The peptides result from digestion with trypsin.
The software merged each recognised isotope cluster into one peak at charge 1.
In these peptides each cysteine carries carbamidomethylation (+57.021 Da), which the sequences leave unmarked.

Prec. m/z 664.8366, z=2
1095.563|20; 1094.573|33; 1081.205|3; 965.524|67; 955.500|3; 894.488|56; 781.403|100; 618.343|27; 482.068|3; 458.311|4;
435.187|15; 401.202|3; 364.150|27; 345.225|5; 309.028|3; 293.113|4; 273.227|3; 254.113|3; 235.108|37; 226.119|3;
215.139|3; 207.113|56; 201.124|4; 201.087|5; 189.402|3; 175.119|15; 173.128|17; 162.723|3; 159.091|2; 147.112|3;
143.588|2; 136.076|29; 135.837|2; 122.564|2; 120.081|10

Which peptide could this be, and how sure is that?
1. AYEAIYCLAVR (confidence 0.99)

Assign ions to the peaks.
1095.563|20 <?>; 1094.573|33 <y(9)>; 1081.205|3 <?>; 965.524|67 <y(8)>; 955.500|3 <?>; 894.488|56 <y(7)>; 781.403|100 <y(6)>; 618.343|27 <y(5)>; 482.068|3 <?>; 458.311|4 <y(4)>;
435.187|15 <b(4)>; 401.202|3 <?>; 364.150|27 <b(3)>; 345.225|5 <y(3)>; 309.028|3 <?>; 293.113|4 <internal YE>; 273.227|3 <?>; 254.113|3 <?>; 235.108|37 <b(2)>; 226.119|3 <?>;
215.139|3 <?>; 207.113|56 <a(2)>; 201.124|4 <?>; 201.087|5 <internal EA>; 189.402|3 <?>; 175.119|15 <y(1)>; 173.128|17 <?>; 162.723|3 <?>; 159.091|2 <?>; 147.112|3 <?>;
143.588|2 <?>; 136.076|29 <immonium Y>; 135.837|2 <?>; 122.564|2 <?>; 120.081|10 <?>